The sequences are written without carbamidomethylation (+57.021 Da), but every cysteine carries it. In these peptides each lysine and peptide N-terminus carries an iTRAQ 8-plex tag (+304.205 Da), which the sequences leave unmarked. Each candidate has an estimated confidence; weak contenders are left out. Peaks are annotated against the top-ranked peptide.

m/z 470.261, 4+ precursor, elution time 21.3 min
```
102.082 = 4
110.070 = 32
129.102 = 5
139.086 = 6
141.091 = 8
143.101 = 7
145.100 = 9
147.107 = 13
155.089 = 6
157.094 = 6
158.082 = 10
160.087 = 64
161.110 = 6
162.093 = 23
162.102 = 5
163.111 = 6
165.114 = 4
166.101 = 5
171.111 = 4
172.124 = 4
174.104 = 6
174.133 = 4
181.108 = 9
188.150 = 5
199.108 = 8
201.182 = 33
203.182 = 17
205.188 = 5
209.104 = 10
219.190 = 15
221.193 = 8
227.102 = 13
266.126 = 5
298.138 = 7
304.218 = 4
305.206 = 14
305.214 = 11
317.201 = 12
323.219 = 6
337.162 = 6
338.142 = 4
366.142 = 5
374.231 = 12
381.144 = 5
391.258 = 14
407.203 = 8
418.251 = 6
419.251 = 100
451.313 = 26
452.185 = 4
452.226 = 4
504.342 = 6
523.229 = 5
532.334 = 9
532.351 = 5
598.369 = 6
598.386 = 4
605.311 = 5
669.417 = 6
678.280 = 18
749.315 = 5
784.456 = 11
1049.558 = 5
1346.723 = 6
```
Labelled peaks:
451.313  y1
598.386  y2
669.417  y3
1049.558  y6
419.251  b1
532.334  b2
605.311  b8²⁺
391.258  a1
504.342  a2
298.138  int. PEA
338.142  int. EAH
452.185  int. AHQD
678.280  int. PEAHQD
110.070  immonium H
Shortlist:
1. NIPEAHQDAFK (confidence 0.99)
Elemental formula: C70[13C]14H132N22[15N]2O24 | Explained intensity: 34% | Measured neutral mass: 1877.015 Da

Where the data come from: This one is from Mus musculus. Experimental condition: material: cultured fibroblast cells; time: 24 h treatment; medium: DMEM with 10% fetal bovine serum; mixed in run: normal NIH-3T3 and Ras-transformed NIH-3T3 cells treated with vehicle (DMSO), geldanamycin, PU-H71 or pochoxime A. enzyme=trypsin. What were the spectra measured on? TripleTOF 5600.